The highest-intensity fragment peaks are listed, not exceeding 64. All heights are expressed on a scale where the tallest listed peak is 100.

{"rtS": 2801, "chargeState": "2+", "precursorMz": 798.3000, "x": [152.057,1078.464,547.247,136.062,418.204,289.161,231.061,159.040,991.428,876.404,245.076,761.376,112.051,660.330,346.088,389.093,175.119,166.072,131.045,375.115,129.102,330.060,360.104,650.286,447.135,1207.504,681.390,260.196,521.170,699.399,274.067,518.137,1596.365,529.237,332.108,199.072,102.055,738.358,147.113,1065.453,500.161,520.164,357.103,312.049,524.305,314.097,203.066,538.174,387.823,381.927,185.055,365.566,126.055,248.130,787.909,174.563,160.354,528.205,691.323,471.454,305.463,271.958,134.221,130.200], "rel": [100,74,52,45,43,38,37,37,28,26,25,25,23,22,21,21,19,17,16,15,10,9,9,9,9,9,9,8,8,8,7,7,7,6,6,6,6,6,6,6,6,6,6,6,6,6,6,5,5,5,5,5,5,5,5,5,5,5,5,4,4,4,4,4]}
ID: [Carbamyl]-DDDESDDTLEENR
Probability: 99%
Elemental formula: C59H90N18O34; Calculated mass: 1594.5867 Da; Precursor mass error: -0.8 ppm; Matched intensity: 57%; Bonds covered: 12 of 12; Residues whose order the peaks leave open: none
Peaks accounted for: 175.119 y(1) +R; 289.161 y(2) +N; 418.204 y(3) +E; 547.247 y(4) +E; 660.330 y(5) +L; 761.376 y(6) +T; 876.404 y(7) +D; 991.428 y(8) +D; 1078.464 y(9) +S; 1207.504 y(10) +E; 159.040 b(1) +[Carbamyl]-D; 274.067 b(2) +D; 389.093 b(3) +D; 518.137 b(4) +E; 529.237 y(4)-H2O; 131.045 a(1); 185.055 SD-H2O internal; 203.066 SD internal; 231.061 DD internal; 245.076 DE internal; 314.097 DES-H2O internal; 332.108 DES internal; 360.104 DDE internal; 447.135 DDES internal; 102.055 imm E

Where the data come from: In terms of species, the sample is from Homo sapiens. Experimental condition: method: Q Exactive. Protein cleavage by trypsin. Fragmentation method: HCD.